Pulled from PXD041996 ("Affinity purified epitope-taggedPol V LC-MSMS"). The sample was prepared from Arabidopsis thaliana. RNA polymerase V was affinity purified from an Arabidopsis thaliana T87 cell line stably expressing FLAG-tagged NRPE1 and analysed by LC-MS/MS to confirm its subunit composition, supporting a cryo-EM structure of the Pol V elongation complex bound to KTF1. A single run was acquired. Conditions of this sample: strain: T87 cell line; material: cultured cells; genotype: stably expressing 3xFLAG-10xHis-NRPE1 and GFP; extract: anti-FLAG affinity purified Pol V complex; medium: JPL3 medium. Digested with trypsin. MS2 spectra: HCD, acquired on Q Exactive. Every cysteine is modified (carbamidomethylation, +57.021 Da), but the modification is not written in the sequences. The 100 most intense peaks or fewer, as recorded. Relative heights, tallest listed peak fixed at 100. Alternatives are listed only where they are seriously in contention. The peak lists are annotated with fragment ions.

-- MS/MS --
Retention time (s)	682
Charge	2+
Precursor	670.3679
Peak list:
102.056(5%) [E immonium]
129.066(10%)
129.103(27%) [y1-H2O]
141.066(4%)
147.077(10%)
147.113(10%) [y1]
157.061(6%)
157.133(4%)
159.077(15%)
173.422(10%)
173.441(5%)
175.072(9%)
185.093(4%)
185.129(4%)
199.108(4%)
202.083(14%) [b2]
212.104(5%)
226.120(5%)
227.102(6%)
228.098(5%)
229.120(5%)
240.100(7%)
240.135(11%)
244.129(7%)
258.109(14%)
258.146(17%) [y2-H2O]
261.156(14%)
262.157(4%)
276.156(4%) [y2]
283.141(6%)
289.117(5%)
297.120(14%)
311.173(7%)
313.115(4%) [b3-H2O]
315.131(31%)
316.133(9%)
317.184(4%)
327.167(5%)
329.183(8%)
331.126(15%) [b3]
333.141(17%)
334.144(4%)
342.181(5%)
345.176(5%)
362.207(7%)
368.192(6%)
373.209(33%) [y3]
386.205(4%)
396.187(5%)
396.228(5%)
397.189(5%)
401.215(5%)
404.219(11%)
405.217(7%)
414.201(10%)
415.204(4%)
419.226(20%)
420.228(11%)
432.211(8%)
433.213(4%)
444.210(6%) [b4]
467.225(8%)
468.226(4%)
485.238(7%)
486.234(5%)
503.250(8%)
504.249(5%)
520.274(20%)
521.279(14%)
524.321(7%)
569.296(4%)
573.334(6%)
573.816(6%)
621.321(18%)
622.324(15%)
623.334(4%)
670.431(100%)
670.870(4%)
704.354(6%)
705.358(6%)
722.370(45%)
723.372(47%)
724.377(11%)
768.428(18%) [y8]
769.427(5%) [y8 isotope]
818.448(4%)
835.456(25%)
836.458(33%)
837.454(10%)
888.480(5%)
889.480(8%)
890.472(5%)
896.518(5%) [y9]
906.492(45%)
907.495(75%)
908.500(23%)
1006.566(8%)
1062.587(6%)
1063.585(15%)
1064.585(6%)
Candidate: NSELKPGGAIPEK (0.90)
Modifications: none
Calculated mass: 1338.7143 Da
Precursor mass error: +5.2 ppm
Share of listed intensity explained: 14%
Precursor neutral mass: 1338.721 Da
Order not shown by the fragments: N1-S2, P6-I10